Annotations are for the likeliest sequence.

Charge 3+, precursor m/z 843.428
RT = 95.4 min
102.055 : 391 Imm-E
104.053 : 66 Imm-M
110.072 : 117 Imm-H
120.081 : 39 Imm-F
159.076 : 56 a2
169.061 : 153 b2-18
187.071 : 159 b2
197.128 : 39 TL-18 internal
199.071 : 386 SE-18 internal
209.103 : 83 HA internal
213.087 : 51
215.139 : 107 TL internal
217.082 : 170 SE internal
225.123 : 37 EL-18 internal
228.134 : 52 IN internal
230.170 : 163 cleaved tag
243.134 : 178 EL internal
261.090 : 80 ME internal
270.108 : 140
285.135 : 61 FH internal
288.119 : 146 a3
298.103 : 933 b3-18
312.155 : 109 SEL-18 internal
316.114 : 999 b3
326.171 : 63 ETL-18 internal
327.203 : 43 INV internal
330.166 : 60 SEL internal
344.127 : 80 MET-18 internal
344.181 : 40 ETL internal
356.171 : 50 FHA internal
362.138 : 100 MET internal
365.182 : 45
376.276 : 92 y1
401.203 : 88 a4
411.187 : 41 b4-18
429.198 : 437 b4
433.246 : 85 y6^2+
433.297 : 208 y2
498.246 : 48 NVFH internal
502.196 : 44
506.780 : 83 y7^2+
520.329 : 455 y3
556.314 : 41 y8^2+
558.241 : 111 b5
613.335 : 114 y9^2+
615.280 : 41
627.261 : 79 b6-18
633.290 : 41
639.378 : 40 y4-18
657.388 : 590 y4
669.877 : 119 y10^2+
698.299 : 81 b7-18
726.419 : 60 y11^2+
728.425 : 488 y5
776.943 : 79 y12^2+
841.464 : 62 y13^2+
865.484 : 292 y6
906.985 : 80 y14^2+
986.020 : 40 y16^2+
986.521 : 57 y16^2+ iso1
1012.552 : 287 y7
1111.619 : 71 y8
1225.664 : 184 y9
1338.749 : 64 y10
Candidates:
1) [+42.0106]-GSELESAMETLINVFHAHSGK[+229.1629] (very strong)
Formula: C107[13C]4H175N28[15N]O36S
Intensity explained: 96%
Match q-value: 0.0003
From protein: Protein S100 (S100a1, Q91V77)
Position in protein: 2-22
Species: Mus musculus
Residues whose order the peaks leave open: G1-S2, S6-A7

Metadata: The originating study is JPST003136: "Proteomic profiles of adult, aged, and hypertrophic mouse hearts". The origin of the sample is Mus musculus. Conditions of this sample: strain: C57BL/6J; material: heart left ventricle. enzyme=trypsin. The fragmentation method was HCD, and the measurements were made on Q Exactive.